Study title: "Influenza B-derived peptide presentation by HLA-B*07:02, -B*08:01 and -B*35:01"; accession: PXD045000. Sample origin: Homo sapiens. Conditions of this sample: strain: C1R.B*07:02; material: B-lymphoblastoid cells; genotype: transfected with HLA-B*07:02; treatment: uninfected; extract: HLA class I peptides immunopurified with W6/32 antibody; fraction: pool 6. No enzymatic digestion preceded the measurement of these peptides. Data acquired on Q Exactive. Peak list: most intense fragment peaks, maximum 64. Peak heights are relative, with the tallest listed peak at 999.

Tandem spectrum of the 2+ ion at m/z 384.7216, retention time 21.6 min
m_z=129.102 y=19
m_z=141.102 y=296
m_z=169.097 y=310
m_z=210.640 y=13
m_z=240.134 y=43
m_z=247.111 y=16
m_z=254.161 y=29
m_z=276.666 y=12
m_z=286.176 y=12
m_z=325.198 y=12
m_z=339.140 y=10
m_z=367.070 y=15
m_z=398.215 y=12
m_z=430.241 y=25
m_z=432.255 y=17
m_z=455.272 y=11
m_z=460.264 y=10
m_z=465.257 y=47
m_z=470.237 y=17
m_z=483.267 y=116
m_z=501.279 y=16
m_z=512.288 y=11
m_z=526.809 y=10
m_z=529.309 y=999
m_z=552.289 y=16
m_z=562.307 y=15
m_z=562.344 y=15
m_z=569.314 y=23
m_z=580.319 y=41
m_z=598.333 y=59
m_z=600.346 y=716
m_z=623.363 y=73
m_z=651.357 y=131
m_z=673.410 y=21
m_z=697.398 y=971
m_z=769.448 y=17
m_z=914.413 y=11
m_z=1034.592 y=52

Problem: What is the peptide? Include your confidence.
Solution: APAPRASV (prob. 90%)

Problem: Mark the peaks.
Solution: 141.10 a2, 169.10 b2, 240.13 b3, 254.16 internal PR, 325.20 internal APR, 432.26 y4, 512.29 y5-NH3, 529.31 y5, 580.32 internal PAPRAS, 600.35 y6, 623.36 a7, 651.36 b7, 697.40 y7